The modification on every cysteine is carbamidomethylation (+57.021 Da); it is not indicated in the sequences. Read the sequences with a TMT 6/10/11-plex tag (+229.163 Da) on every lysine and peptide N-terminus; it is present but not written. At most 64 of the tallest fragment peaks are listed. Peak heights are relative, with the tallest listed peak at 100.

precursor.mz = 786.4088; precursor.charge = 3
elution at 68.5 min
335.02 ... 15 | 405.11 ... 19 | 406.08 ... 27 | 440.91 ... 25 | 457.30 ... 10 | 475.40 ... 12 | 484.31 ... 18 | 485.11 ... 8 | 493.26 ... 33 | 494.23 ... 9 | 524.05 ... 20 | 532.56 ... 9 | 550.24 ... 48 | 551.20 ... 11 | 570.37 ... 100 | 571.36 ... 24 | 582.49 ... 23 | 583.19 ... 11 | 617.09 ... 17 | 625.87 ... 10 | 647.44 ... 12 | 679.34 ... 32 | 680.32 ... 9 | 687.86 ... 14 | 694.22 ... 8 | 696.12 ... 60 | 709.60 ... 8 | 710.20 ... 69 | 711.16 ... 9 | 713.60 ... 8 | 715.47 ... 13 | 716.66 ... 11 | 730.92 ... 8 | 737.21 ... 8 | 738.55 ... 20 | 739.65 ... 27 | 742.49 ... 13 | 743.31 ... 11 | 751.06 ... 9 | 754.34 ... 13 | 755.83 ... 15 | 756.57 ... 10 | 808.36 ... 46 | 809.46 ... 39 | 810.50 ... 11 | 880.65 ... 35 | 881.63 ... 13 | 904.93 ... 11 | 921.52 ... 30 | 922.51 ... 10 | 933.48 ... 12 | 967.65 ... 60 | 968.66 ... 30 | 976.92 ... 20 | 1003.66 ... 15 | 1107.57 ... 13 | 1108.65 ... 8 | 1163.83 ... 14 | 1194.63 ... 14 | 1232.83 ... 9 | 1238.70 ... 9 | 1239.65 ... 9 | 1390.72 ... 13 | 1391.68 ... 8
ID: VGAIPAAASPVSWLEEGSACR, secure, 99%
Mods: only the fixed ones | Molecular formula: C100[13C]4H166N27[15N]O32S | Theoretical neutral mass: 2356.2048 Da | Matched intensity: 68% | Backbone bonds with an ion: 14 of 20 | Order not shown by the fragments: V1-A3, P5-A6, A19-R21
Labelled peaks:
335.02 ... 15 <unassigned> | 405.11 ... 19 <unassigned> | 406.08 ... 27 <y3> | 440.91 ... 25 <unassigned> | 457.30 ... 10 <b3> | 475.40 ... 12 <unassigned> | 484.31 ... 18 <unassigned> | 485.11 ... 8 <unassigned> | 493.26 ... 33 <y4> | 494.23 ... 9 <y4 isotope> | 524.05 ... 20 <b10-H2O(2+)> | 532.56 ... 9 <unassigned> | 550.24 ... 48 <y5> | 551.20 ... 11 <y5 isotope> | 570.37 ... 100 <b4> | 571.36 ... 24 <b4 isotope> | 582.49 ... 23 <b11(2+)> | 583.19 ... 11 <unassigned> | 617.09 ... 17 <b12-H2O(2+)> | 625.87 ... 10 <b12(2+)> | 647.44 ... 12 <y11(2+)> | 679.34 ... 32 <y6> | 680.32 ... 9 <y6 isotope> | 687.86 ... 14 <unassigned> | 694.22 ... 8 <unassigned> | 696.12 ... 60 <y12(2+)> | 709.60 ... 8 <unassigned> | 710.20 ... 69 <b13-H2O(2+)> | 711.16 ... 9 <unassigned> | 713.60 ... 8 <unassigned> | 715.47 ... 13 <unassigned> | 716.66 ... 11 <unassigned> | 730.92 ... 8 <unassigned> | 737.21 ... 8 <unassigned> | 738.55 ... 20 <b6> | 739.65 ... 27 <y13(2+)> | 742.49 ... 13 <unassigned> | 743.31 ... 11 <unassigned> | 751.06 ... 9 <unassigned> | 754.34 ... 13 <unassigned> | 755.83 ... 15 <unassigned> | 756.57 ... 10 <unassigned> | 808.36 ... 46 <y7> | 809.46 ... 39 <unassigned> | 810.50 ... 11 <unassigned> | 880.65 ... 35 <b8> | 881.63 ... 13 <b8 isotope> | 904.93 ... 11 <unassigned> | 921.52 ... 30 <y8> | 922.51 ... 10 <y8 isotope> | 933.48 ... 12 <unassigned> | 967.65 ... 60 <b9> | 968.66 ... 30 <b9 isotope> | 976.92 ... 20 <unassigned> | 1003.66 ... 15 <unassigned> | 1107.57 ... 13 <y9> | 1108.65 ... 8 <y9 isotope> | 1163.83 ... 14 <b11> | 1194.63 ... 14 <y10> | 1232.83 ... 9 <unassigned> | 1238.70 ... 9 <unassigned> | 1239.65 ... 9 <unassigned> | 1390.72 ... 13 <y12> | 1391.68 ... 8 <y12 isotope>

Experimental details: Sample organism: Pelagomonas calceolata. Recorded for this sample: strain: CCMP1756; material: cells; medium: Aquil synthetic seawater; mixed conditions: iron replete, deplete and resupply at high and low light, day and night, plus pooled reference; fraction: 4. Proteins were subjected to digestion with trypsin. MS instrument: LTQ Orbitrap Velos | fragmentation: CID. The fragment scans are low resolution (about ±0.5 m/z).